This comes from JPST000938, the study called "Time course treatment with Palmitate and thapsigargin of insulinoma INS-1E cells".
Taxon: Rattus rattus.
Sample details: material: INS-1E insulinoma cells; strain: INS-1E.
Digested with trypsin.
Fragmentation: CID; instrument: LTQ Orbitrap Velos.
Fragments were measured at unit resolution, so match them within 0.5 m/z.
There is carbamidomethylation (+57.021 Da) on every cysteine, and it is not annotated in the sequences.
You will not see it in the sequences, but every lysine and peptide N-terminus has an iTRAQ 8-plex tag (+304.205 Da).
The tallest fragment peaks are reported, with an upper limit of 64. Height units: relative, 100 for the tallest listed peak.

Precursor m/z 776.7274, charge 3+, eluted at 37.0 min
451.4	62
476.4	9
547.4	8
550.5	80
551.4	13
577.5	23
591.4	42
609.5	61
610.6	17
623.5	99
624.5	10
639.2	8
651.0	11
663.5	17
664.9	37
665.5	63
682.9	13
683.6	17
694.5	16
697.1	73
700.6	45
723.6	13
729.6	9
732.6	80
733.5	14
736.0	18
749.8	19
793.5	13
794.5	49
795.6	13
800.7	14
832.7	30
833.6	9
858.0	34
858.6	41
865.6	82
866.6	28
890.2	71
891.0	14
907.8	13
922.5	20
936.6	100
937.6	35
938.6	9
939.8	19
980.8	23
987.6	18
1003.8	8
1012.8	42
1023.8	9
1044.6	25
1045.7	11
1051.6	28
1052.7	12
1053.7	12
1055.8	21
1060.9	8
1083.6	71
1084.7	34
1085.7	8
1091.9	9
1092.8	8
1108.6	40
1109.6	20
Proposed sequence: GNAM[Oxidation]VEEGHFAAEDVK
Chance of being right: 99%
Formula: C86[13C]14H158N26[15N]2O33S | Calculated mass: 2327.1677 Da | Mass error: -3.2 ppm | Observed mass: 2327.160 Da | Residues whose order the peaks leave open: G1-N2
Interpreted peaks: y1 = 451.4 | b2 = 476.4 | b3 = 547.4 | y2 = 550.5 | y2 M+1 = 551.4 | b9(2+) = 623.5 | y3 = 665.5 | b4 = 694.5 | b10(2+) = 697.1 | b11(2+) = 732.6 | b5 = 793.5 | y4 = 794.5 | y4 M+1 = 795.6 | b13(2+) = 832.7 | y5 = 865.6 | y5 M+1 = 866.6 | b14(2+) = 890.2 | b6 = 922.5 | y6 = 936.6 | y6 M+1 = 937.6 | b15(2+) = 939.8 | b7 = 1051.6 | b7 M+1 = 1052.7 | y7 = 1083.6 | y7 M+1 = 1084.7 | b8 = 1108.6 | b8 M+1 = 1109.6